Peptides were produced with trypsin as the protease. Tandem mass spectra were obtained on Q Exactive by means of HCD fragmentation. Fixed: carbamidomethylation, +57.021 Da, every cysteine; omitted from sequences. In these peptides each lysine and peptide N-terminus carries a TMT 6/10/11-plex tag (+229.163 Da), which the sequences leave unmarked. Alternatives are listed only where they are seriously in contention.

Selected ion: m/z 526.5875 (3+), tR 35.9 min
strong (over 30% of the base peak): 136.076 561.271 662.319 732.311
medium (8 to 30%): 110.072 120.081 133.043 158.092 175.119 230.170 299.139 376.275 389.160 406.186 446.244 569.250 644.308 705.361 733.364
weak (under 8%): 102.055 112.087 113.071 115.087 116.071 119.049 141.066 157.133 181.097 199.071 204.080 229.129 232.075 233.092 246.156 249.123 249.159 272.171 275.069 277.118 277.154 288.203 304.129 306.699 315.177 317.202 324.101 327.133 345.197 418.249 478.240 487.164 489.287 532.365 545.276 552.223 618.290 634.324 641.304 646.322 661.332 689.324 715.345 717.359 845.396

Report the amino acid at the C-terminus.
Residue: arginine (R).

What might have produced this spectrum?
SEDTALYYCAR (99%)

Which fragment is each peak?
102.055 (immonium E), 112.087 (immonium R-NH3), 133.043 (immonium C(cam)), 136.076 (immonium Y), 158.092 (y1-NH3), 175.119 (y1), 204.080 (int CA-CO), 229.129 (y2-NH3), 230.170 (cleaved tag), 232.075 (int CA), 246.156 (y2), 249.159 (int LY-CO), 277.154 (int LY), 299.139 (int YY-CO), 317.202 (b1), 324.101 (int YC), 327.133 (int YY), 389.160 (y3-NH3), 406.186 (y3), 418.249 (a2), 446.244 (b2), 487.164 (int YYC), 552.223 (y4-NH3), 561.271 (b3), 569.250 (y4), 634.324 (a4), 644.308 (b4-H2O), 662.319 (b4), 715.345 (b5-H2O), 732.311 (y5), 845.396 (y6)

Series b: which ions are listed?
b1, b2, b3 and b4.

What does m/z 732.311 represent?
Ion y5 is the peak at m/z 732.311: the last 5 residues (YYCAR), charge 1+.

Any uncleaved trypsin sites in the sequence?
None.